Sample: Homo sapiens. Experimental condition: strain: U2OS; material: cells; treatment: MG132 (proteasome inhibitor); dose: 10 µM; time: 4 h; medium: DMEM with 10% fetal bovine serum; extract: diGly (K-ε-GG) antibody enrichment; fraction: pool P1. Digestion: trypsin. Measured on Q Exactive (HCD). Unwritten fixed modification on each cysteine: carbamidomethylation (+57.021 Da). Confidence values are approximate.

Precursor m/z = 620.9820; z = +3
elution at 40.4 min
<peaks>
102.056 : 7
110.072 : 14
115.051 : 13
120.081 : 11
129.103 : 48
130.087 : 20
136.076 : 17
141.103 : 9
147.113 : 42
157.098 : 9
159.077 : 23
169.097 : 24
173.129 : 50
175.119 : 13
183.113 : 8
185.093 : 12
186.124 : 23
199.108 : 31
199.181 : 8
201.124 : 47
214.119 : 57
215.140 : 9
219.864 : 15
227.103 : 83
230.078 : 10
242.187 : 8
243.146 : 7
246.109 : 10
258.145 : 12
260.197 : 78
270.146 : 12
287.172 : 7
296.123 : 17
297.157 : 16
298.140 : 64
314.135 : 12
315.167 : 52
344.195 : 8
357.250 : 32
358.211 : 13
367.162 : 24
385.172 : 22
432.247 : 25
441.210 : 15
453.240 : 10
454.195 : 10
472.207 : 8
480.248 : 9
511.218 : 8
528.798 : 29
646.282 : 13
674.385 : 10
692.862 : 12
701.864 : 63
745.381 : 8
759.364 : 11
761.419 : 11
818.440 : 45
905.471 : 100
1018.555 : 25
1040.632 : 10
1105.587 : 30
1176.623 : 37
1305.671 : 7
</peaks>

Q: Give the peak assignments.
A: y1 at 147.11, y2 at 260.20, y4 at 432.25, y5 at 674.39, y6 at 761.42, y7 at 818.44, y8 at 905.47, y8++ at 453.24, y9 at 1018.56, y10 at 1105.59, y11 at 1176.62, y12 at 1305.67, y13++ at 701.86, y14++ at 745.38, b2 at 115.05, b3 at 214.12, b4 at 315.17, y1-H2O at 129.10, y1-NH3 at 130.09, y2-H2O at 242.19, y13-H2O++ at 692.86, b4-H2O at 297.16, b6-H2O at 441.21, a3 at 186.12, a4 at 287.17, internal-GV at 157.10, internal-TG at 159.08, internal-VT-CO at 173.13, internal-VT-H2O at 183.11, internal-SP at 185.09, internal-PE-CO at 199.11, internal-VT at 201.12, internal-PE at 227.10, internal-TGS at 246.11, internal-GVT at 258.15, internal-SPE-H2O at 296.12, internal-PEA at 298.14, internal-SPE at 314.14, internal-SPEA at 385.17, imm E at 102.06

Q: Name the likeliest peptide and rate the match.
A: GGVTGSPEASISGSK(gg)GDLK
Estimated confidence: 99%

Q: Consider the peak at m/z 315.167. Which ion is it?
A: m/z 315.167 = b4; the first 4 residues (GGVT), charge 1+.